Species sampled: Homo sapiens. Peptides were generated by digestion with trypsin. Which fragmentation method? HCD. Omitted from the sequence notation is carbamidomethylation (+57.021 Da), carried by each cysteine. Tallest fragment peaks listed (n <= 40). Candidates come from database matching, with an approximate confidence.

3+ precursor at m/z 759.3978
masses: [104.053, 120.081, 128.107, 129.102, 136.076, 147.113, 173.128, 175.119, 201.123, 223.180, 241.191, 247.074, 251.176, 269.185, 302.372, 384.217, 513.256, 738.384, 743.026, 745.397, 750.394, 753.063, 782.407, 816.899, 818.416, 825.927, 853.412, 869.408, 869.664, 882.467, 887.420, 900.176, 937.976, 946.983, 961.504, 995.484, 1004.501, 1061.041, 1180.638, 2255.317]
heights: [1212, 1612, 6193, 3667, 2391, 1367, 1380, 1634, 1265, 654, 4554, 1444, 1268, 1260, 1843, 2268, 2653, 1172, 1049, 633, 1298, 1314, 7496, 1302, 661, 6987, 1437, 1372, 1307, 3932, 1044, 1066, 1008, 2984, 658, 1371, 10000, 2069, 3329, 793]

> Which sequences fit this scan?
(ac)-LLDELSPNTAPHKYYIGFR
P(correct): 99%

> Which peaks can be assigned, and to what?
120.081 imm F
128.107 a1
136.076 imm Y
173.128 int. LS-28
175.119 y1
201.123 int. LS
241.191 a2
251.176 b2-18
269.185 b2
384.217 b3
513.256 b4
782.407 y13^2+
818.416 y6
825.927 y14^2+
882.467 y15^2+
937.976 y16-18^2+
946.983 y16^2+
995.484 y17-18^2+
1004.501 y17^2+
1061.041 y18^2+
1180.638 y9

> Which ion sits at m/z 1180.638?
m/z 1180.638: y9, the last 9 residues (PHKYYIGFR), charge 1+.